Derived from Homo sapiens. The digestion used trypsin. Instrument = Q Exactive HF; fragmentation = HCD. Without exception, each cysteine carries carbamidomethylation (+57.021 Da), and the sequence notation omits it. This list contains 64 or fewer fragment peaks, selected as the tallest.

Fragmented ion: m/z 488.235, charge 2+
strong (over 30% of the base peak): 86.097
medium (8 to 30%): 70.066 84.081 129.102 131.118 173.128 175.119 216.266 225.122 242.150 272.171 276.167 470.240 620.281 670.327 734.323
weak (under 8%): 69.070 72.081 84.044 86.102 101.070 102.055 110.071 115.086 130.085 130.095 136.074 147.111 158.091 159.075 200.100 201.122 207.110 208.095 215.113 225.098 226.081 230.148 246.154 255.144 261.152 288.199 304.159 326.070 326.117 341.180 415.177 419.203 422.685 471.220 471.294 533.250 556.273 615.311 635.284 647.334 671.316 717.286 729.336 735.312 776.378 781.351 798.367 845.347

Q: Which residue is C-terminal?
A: Residue: arginine (R).

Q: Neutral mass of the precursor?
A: Taking the proton mass 1.00728 off the m/z and then multiplying by 2 gives 974.455 Da.

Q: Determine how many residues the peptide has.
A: The peptide is 8 residues long.

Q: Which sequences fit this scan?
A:
1. IQNSNM(ox)PR (confidence 99%)

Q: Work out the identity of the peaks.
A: 70.066 imm P; 84.044 imm Q-NH3; 86.097 imm L/I; 101.070 imm Q; 158.091 y1-NH3; 175.119 y1; 225.122 b2-NH3; 242.150 b2; 255.144 y2-NH3; 272.171 y2; 419.203 y3; 422.685 y7-H2O^2; 533.250 y4; 620.281 y5; 670.327 y6-CH4SO; 734.323 y6; 845.347 y7-NH3

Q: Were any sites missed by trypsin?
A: There are none.

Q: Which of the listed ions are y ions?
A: y1, y2, y3, y4, y5 and y6.